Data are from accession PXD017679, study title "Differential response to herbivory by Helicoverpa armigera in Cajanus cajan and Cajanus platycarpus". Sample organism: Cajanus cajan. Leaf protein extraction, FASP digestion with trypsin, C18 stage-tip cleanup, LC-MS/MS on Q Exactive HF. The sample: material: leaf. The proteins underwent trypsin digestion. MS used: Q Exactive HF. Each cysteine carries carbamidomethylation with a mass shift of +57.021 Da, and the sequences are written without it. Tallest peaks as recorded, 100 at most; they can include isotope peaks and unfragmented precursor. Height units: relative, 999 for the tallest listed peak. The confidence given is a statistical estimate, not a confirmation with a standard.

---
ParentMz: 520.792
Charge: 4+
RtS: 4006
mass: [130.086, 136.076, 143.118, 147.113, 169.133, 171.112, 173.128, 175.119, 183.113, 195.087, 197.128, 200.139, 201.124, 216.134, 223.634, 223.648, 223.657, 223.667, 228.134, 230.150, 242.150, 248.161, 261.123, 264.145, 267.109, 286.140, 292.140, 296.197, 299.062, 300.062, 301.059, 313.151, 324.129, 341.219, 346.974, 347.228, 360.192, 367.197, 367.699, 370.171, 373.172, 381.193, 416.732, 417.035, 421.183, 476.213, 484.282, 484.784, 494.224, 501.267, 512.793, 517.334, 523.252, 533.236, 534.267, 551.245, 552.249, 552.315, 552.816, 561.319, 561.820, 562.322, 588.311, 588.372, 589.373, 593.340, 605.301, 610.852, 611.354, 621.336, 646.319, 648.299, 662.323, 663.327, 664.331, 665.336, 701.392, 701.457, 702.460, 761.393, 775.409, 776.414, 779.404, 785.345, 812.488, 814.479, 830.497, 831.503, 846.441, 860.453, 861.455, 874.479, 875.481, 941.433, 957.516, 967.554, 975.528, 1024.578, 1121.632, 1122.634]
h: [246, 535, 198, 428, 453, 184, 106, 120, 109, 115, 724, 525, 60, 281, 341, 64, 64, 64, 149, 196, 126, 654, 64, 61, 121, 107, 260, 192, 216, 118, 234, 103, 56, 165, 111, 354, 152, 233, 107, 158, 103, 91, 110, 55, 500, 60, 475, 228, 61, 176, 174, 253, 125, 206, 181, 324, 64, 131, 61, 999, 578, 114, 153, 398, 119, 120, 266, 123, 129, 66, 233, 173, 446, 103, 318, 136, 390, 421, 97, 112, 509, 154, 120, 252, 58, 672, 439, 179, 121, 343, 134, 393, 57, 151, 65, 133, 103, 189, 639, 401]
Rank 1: LGDSKYPVVPGHEIAGIVTK, confident, 99%
Formula: C95H154N24O28; Share of listed intensity explained: 66%; Backbone bonds with an ion: 17 of 19; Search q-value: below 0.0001; Source protein: mannitol dehydrogenase (KK1_041887, A0A151R322); Residues: 58-77; Species: Cajanus cajan; Stretches of unproven order: L1-G2, G16-I17
Identified fragments:
561.32: y11^2+
197.13: int(PV)
248.16: y2
1121.63: y11
561.82: y11^2+ M+1
136.08: imm(Y)
421.18: int(PGHE)
484.28: y9^2+
169.13: int(PV-28)
830.50: y8
147.11: y1
701.46: y7
1122.63: y11 M+1
588.37: y6
347.23: y3
860.45: b8
664.33: b6
216.13: int(SK)
605.30: int(PGHEIA)
292.14: int(PGH)
517.33: y5
130.09: y1-17
646.32: b6-18
484.78: y9^2+ M+1
143.12: a2
230.15: y2-18
296.20: int(PVV)
1024.58: y10
171.11: b2
534.27: int(PGHEI)
831.50: y8 M+1
501.27: b5
512.79: y10^2+
341.22: int(AGIV)
360.19: int(YPV)
665.34: b6 M+1
861.46: b8 M+1
967.55: y9
552.32: y11-18^2+
611.35: y12^2+ M+1
242.15: int(IAG)
610.85: y12^2+
267.11: int(HE)
589.37: y6 M+1
195.09: int(GH)
562.32: y11^2+ M+2
183.11: int(VT-18)
286.14: b3
173.13: int(VT-28)
975.53: y19-17^2+
373.17: b4
702.46: y7 M+1
381.19: b7^2+
261.12: int(YP)
552.82: y11-18^2+ M+1
494.22: int(DSKY)
201.12: int(VT)
812.49: y8-18
324.13: int(GHE)